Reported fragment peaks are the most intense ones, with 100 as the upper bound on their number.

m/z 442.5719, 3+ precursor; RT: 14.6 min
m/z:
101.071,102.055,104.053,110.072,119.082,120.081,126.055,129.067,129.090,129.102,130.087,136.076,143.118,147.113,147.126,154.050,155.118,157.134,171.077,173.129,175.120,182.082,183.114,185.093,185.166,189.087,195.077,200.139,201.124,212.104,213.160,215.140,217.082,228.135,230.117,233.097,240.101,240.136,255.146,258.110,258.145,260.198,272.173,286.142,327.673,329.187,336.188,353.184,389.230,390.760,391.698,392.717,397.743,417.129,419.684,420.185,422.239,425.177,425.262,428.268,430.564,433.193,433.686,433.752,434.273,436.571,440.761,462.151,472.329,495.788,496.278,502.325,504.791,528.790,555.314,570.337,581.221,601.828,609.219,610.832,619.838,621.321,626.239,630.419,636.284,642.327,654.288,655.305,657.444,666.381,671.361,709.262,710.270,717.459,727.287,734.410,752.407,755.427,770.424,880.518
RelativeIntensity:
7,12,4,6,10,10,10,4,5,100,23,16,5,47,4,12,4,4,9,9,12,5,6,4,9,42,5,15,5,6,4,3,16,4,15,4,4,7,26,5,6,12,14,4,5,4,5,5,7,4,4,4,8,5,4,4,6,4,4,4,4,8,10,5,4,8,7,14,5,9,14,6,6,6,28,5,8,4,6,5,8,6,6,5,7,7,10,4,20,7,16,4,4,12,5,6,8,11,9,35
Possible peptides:
* SETQYSKELIK | 99%
Mods: none
Formula: C58H96N14O21
Monoisotopic mass: 1324.6874 Da
Bond coverage: 9 of 10
Source protein: Conserved hypothetical archaeal protein (MMP1217, Q6LXX8)
Position in protein: 2-12
Taxon: Methanococcus maripaludis
Observed mass: 1324.694 Da
Residues whose order the peaks leave open: E8-L9
Marked peaks: 129.102 is y1-H2O; 147.113 is y1; 189.087 is a2; 880.518 is y7; 555.314 is y9(2+); 130.087 is y1-NH3; 217.082 is b2; 136.076 is Y immonium; 496.278 is y8-NH3(2+); 102.055 is E immonium; 717.459 is y6; 260.198 is y2; 495.788 is y8-H2O(2+); 619.838 is y10(2+); 436.571 is precursor-H2O(3+); 101.071 is Q immonium; 440.761 is y7(2+); 504.791 is y8(2+); 502.325 is y4; 630.419 is y5; 610.832 is y10-H2O(2+)

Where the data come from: The study covers Nitratidesulfovibrio vulgaris str. Hildenborough and Methanococcus maripaludis S2. Experimental condition: treatment: monoculture; material: whole cells; medium: CCMA medium, anaerobic, 37 °C; time: stationary phase. The sample was digested using trypsin. The measurements used Orbitrap Exploris 480 as the mass spectrometer and HCD for fragmentation.